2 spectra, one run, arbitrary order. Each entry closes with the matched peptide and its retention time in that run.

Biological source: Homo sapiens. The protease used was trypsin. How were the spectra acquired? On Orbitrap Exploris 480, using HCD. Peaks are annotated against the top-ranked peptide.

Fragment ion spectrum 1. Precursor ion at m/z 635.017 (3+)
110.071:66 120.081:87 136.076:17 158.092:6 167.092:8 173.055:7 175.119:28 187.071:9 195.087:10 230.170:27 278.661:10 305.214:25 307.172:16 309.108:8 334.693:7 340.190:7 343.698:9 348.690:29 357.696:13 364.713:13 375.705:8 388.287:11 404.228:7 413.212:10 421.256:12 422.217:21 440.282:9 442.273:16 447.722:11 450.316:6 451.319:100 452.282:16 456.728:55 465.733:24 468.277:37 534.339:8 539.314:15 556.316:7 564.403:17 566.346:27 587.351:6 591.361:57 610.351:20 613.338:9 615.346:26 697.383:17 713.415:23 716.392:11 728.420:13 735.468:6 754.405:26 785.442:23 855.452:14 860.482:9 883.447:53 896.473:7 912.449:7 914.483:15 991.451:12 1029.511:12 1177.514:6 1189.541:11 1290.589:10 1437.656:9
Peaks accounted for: 451.32 is y1; 566.35 is y2; 713.42 is y3; 860.48 is y4; 442.27 is b1; 556.32 is b3; 278.66 is b3^2; 613.34 is b4; 307.17 is b4^2; 357.70 is b5^2; 422.22 is b6^2; 465.73 is b7^2; 348.69 is b5-H2O^2; 413.21 is b6-H2O^2; 912.45 is b7-H2O; 456.73 is b7-H2O^2; 110.07 is imm(H); 120.08 is imm(F); 305.21 is cleaved tag
Assignment: (+304.21)-HGGGTESLFFDK(+304.21)
Estimated confidence: 90%
Could also be: none found
RT (min): 90.6

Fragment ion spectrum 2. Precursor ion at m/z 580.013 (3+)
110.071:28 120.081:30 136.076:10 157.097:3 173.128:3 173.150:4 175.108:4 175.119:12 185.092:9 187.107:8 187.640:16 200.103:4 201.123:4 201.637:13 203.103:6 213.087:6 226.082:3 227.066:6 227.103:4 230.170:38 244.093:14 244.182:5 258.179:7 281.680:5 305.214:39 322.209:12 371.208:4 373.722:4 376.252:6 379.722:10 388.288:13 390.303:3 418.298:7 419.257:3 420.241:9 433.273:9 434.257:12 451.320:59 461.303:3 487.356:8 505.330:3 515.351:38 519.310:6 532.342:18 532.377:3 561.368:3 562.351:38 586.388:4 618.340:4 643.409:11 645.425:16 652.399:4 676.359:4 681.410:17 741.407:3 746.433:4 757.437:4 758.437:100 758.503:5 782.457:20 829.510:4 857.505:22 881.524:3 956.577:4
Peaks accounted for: 451.32 is y1; 681.41 is y3; 782.46 is y4; 881.52 is y5; 515.35 is b2; 643.41 is b3; 758.44 is b4; 857.51 is b5; 956.58 is b6; 562.35 is y2-H2O; 281.68 is y2-H2O^2; 741.41 is b4-NH3; 487.36 is a2; 829.51 is a5; 173.13 is internal-VT-CO; 175.11 is internal-TT-CO; 185.09 is internal-TT-H2O; 201.12 is internal-VT; 203.10 is internal-TT; 244.09 is internal-QD; 305.21 is cleaved tag
Assignment: (+304.21)-PLQDVVTTEK(+304.21)
Estimated confidence: 99%
Could also be: none found
RT (min): 92.6